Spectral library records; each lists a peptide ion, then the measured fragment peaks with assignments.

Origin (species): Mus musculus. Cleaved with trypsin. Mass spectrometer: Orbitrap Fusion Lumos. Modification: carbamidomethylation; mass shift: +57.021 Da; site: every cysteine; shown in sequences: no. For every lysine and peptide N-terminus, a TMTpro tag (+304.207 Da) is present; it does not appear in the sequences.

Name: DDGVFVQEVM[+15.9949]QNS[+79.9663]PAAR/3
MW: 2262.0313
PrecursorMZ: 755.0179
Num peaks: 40
110.071 6
120.080 40 Imm-F
136.061 6
152.056 9
175.118 22 y1+
228.134 7 VQ internal
230.170 11
241.081 5
246.156 8 y2+
258.108 8 QE internal
305.214 10 tag ion
321.131 8
323.224 8
388.287 9
414.246 45 y4+
420.241 10 b1+
451.319 20
483.267 10 y5-H3PO4+
535.267 12 b2+
548.372 13
592.289 33 b3+
597.309 16 y6-H3PO4+
663.362 31 a4+
691.357 100 b4+
708.342 6
725.368 7 y7-H3PO4+
808.404 17
810.431 12 a5+
838.425 96 b5+
872.403 10 y8-H3PO4+
907.473 13
937.493 27 b6+
970.380 7 y8+
1036.517 12
1065.551 8 b7+
1100.513 6 y10-H3PO4+
1147.547 7
1164.573 6
1194.594 5 b8+
1410.677 12
Match probability: 99%

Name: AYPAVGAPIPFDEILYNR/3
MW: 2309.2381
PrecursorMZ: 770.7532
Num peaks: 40
120.080 16 Imm-F
136.075 4 Imm-Y
152.056 4
175.118 6 y1+
183.149 22 PI-CO internal
211.144 5 PI internal
217.133 9
230.170 7
305.214 9 tag ion
318.687 14
354.205 10
360.155 9 PFD internal
376.251 22 b1+
388.287 4
403.740 10
432.250 14
451.319 8
452.225 7 y3+
489.198 17 PFDE internal
511.319 5 a2+
539.314 69 b2+
565.309 10 y4+
583.795 6 y9++
602.281 7 PFDEI internal
678.393 12 y5+
679.409 9 a4+
687.370 4
706.402 5
707.404 82 b4+
806.473 8 b5+
807.435 18 y6+
863.493 22 b6+
906.533 5 a7+
922.461 19 y7+
934.531 30 b7+
1069.530 20 y8+
1166.583 100 y9+
1279.667 4 y10+
1376.719 45 y11+
1504.780 5 y13+
Match probability: 99%

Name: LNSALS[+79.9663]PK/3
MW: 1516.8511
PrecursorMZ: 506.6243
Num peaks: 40
147.076 9
157.097 6
167.081 23
183.113 5
195.076 6
195.655 5
230.170 12
252.171 5
305.214 25 tag ion
329.193 10
388.288 19
390.303 10 a1+
393.251 5
418.298 46 b1+
451.320 93 y1+
461.304 7
486.253 5
500.351 7
532.341 55 b2+
546.358 9
548.372 100 y2+
587.297 7
591.378 22 a3+
601.362 55 b3-H2O+
615.379 8
617.394 20 y3-H3PO4+
619.373 83 b3+
620.357 7
621.360 27
627.378 11
645.389 70
662.415 23 a4+
672.399 11 b4-H2O+
690.410 60 b4+
730.478 42 y4-H3PO4+
803.494 7 b5+
872.515 15 b6-H3PO4+
941.574 7
1262.756 12
1419.881 9
Match probability: 99%

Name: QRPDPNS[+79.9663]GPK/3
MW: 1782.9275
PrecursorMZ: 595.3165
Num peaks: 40
110.071 11
221.084 11
230.170 27
239.095 16
285.009 55
287.006 28
299.061 31
301.058 12
305.214 22 tag ion
323.225 11
355.069 50
357.067 39
365.238 12
374.235 20
388.287 14
401.230 100 b4++
451.320 36 y1+
537.332 11
541.289 11 b7-H3PO4++
548.372 48 y2+
568.660 16
605.393 13 y3+
644.328 55
660.345 27
674.415 12 y4-H3PO4+
719.436 19
784.426 14 b4-NH3+
801.452 34 b4+
844.477 11
885.509 24 y6-H3PO4+
935.539 11
936.541 40
952.548 17
1091.662 62
1109.674 42
1189.639 13
1510.811 16
1528.828 71
1546.840 23
1684.952 33
Match probability: 99%

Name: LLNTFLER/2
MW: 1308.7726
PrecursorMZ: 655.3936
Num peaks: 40
120.081 13 Imm-F
136.075 10
152.056 3
175.119 12 y1+
230.170 7
262.118 4
305.214 7 tag ion
334.190 3
361.025 3
390.303 4 a1+
404.283 10
418.298 12 b1+
421.255 2
451.320 13
531.382 3 b2+
536.282 2
566.346 6
581.362 4
603.378 8
614.420 8
632.393 5
638.383 9
645.425 4 b3+
677.488 2
681.409 2
716.462 6
722.346 3
746.474 6 b4+
777.482 6
779.404 2 y6+
869.414 3
892.489 5 y7+
893.540 4 b5+
956.446 6
1080.615 4
1135.631 12
1149.742 3
1153.656 100
1154.755 7
1180.647 8
Match probability: 99%